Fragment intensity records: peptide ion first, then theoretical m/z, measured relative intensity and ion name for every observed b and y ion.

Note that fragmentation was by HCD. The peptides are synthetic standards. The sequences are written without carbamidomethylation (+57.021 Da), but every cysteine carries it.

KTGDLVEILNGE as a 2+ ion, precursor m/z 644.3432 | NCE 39
m=148.060 i=61 = y1+
m=205.082 i=90 = y2+
m=230.150 i=6 = b2+
m=287.171 i=4 = b3+
m=307.679 i=2 = b6++
m=319.125 i=29 = y3+
m=372.200 i=4 = b7++
m=402.198 i=35 = b4+
m=432.209 i=5 = y4+
m=515.282 i=41 = b5+
m=545.293 i=1 = y5+
m=614.351 i=52 = b6+
m=743.393 i=100 = b7+
m=856.477 i=55 = b8+
m=969.562 i=11 = b9+
m=1083.604 i=2 = b10+

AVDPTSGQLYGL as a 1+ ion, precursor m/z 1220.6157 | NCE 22
m=571.272 i=3 = b6+
m=593.329 i=5 = y5+
m=628.294 i=3 = b7+
m=650.351 i=6 = y6+
m=737.383 i=9 = y7+
m=756.352 i=32 = b8+
m=869.436 i=71 = b9+
m=935.483 i=45 = y9+
m=1032.500 i=100 = b10+
m=1050.510 i=22 = y10+
m=1089.521 i=22 = b11+

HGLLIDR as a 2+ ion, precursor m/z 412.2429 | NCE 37
m=175.119 i=92 = y1+
m=195.088 i=64 = b2+
m=308.172 i=19 = b3+
m=403.230 i=12 = y3+
m=421.256 i=11 = b4+
m=516.314 i=22 = y4+
m=629.398 i=24 = y5+
m=686.420 i=100 = y6+

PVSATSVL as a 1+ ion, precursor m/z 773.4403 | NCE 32
m=197.128 i=83 = b2+
m=231.170 i=12 = y2+
m=284.160 i=100 = b3+
m=318.202 i=3 = y3+
m=355.198 i=78 = b4+
m=419.250 i=3 = y4+
m=456.245 i=63 = b5+
m=543.277 i=51 = b6+
m=577.319 i=3 = y6+
m=642.346 i=16 = b7+

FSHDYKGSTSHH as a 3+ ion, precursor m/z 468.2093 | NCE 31
m=156.077 i=100 = y1+
m=235.108 i=10 = b2+
m=241.111 i=2 = y4++
m=284.627 i=2 = y5++
m=293.136 i=6 = y2+
m=313.138 i=5 = y6++
m=372.167 i=9 = b3+
m=377.186 i=10 = y7++
m=380.168 i=8 = y3+
m=389.680 i=3 = b6++
m=418.190 i=3 = b7++
m=458.717 i=17 = y8++
m=461.706 i=2 = b8++
m=481.215 i=10 = y4+
m=487.194 i=36 = b4+
m=516.231 i=26 = y9++
m=568.247 i=10 = y5+
m=584.760 i=26 = y10++
m=624.276 i=11 = b11++
m=625.269 i=48 = y6+
m=628.276 i=25 = y11++
m=650.257 i=8 = b5+
m=753.364 i=5 = y7+
m=778.352 i=1 = b6+
m=916.427 i=4 = y8+
m=1031.454 i=5 = y9+
m=1110.485 i=1 = b10+

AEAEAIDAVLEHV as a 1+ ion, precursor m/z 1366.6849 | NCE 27
m=201.087 i=5 = b2+
m=255.145 i=69 = y2+
m=272.124 i=12 = b3+
m=384.188 i=24 = y3+
m=401.167 i=12 = b4+
m=472.204 i=30 = b5+
m=497.272 i=92 = y4+
m=585.288 i=33 = b6+
m=596.340 i=43 = y5+
m=667.377 i=77 = y6+
m=700.315 i=32 = b7+
m=771.352 i=70 = b8+
m=782.404 i=41 = y7+
m=870.420 i=100 = b9+
m=895.488 i=12 = y8+
m=966.525 i=20 = y9+
m=983.504 i=35 = b10+
m=1095.568 i=7 = y10+
m=1112.547 i=35 = b11+
m=1166.605 i=17 = y11+
m=1249.606 i=93 = b12+

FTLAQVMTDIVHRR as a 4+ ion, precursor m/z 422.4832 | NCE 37
m=175.119 i=59 = y1+
m=234.643 i=6 = y3++
m=249.123 i=24 = b2+
m=284.177 i=8 = y4++
m=331.220 i=4 = y2+
m=340.719 i=100 = y5++
m=362.207 i=17 = b3+
m=398.233 i=22 = y6++
m=433.245 i=19 = b4+
m=448.757 i=85 = y7++
m=468.279 i=12 = y3+
m=514.277 i=63 = y8++
m=561.303 i=7 = b5+
m=563.811 i=20 = y9++
m=567.347 i=6 = y4+
m=680.431 i=3 = y5+
m=795.458 i=4 = y6+

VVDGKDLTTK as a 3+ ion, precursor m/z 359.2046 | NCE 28
m=147.113 i=29 = y1+
m=199.144 i=13 = b2+
m=248.160 i=20 = y2+
m=314.171 i=2 = b3+
m=349.208 i=16 = y3+
m=353.211 i=10 = y6++
m=364.203 i=2 = b7++
m=381.721 i=68 = y7++
m=439.235 i=100 = y8++
m=462.292 i=16 = y4+
m=465.251 i=1 = b9++
m=488.769 i=42 = y9++
m=577.319 i=52 = y5+
m=614.314 i=1 = b6+
m=705.414 i=7 = y6+
m=762.436 i=25 = y7+
m=877.463 i=24 = y8+

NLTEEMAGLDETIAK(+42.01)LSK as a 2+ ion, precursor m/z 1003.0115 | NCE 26
m=147.113 i=3 = y1+
m=228.134 i=16 = b2+
m=234.145 i=18 = y2+
m=329.182 i=4 = b3+
m=347.229 i=22 = y3+
m=458.225 i=4 = b4+
m=517.334 i=13 = y4+
m=587.267 i=20 = b5+
m=588.372 i=20 = y5+
m=701.456 i=4 = y6+
m=718.308 i=12 = b6+
m=789.345 i=10 = b7+
m=802.503 i=5 = y7+
m=846.366 i=4 = b8+
m=889.448 i=4 = y16++
m=931.546 i=13 = y8+
m=1046.573 i=57 = y9+
m=1159.657 i=22 = y10+
m=1216.678 i=100 = y11+
m=1287.715 i=64 = y12+
m=1418.756 i=30 = y13+
m=1547.799 i=16 = y14+
m=1676.841 i=15 = y15+

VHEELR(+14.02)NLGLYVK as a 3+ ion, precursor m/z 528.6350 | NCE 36
m=147.113 i=100 = y1+
m=237.135 i=85 = b2+
m=246.181 i=38 = y2+
m=366.177 i=12 = b3+
m=389.714 i=2 = b6++
m=409.245 i=11 = y3+
m=446.735 i=3 = b7++
m=495.220 i=2 = b4+
m=503.277 i=12 = b8++
m=531.788 i=92 = b9++
m=545.343 i=15 = y9++
m=579.350 i=10 = y5+
m=588.330 i=42 = b10++
m=609.864 i=19 = y10++
m=669.862 i=18 = b11++
m=674.385 i=69 = y11++
m=742.915 i=19 = y12++
m=806.477 i=4 = y7+
m=1062.569 i=19 = b9+
m=1175.653 i=23 = b10+
m=1338.716 i=2 = b11+

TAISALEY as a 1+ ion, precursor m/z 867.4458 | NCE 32
m=173.092 i=52 = b2+
m=182.081 i=14 = y1+
m=286.176 i=59 = b3+
m=311.124 i=19 = y2+
m=373.208 i=50 = b4+
m=444.245 i=100 = b5+
m=557.329 i=24 = b6+
m=686.372 i=12 = b7+